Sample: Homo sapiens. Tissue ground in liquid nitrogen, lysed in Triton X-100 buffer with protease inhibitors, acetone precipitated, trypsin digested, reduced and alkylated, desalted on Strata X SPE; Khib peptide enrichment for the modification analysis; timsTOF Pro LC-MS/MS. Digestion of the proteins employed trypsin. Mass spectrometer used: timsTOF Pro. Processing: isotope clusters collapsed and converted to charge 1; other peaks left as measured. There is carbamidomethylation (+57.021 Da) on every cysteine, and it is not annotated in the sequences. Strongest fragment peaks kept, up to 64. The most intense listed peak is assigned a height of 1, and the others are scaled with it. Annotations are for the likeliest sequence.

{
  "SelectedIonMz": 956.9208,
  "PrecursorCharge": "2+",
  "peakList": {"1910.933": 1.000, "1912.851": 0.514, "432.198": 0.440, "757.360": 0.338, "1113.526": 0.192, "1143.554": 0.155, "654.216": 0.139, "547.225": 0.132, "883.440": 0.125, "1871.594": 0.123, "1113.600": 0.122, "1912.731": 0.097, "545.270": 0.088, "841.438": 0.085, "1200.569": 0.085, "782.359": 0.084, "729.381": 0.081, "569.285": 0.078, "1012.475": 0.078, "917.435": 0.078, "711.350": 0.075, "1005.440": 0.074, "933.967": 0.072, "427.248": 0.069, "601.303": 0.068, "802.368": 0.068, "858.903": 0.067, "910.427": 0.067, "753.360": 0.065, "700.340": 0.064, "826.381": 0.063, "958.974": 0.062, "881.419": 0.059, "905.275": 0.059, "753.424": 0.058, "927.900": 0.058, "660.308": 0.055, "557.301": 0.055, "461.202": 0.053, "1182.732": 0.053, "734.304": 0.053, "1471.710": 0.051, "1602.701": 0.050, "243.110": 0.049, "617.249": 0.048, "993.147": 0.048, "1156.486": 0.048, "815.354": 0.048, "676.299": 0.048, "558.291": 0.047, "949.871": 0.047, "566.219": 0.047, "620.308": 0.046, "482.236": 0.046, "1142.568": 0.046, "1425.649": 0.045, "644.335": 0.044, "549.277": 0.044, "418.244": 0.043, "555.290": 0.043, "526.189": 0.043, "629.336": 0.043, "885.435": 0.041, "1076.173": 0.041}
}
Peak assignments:
y(3)	432.198
y(4)	547.225
y(5)	660.308
y(6)	757.360
y(12)²⁺	734.304
y(7)-H2O	826.381
Ranking:
  LGFAGDGYQCSPIDPCR, probability 0.90
Calculated mass: 1911.8244 Da; Share of listed intensity explained: 17%; Bonds covered: 5 of 16; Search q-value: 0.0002; Taxon: Homo sapiens; Residues the ladder does not order: L1-G5, D6-S11, P15-R17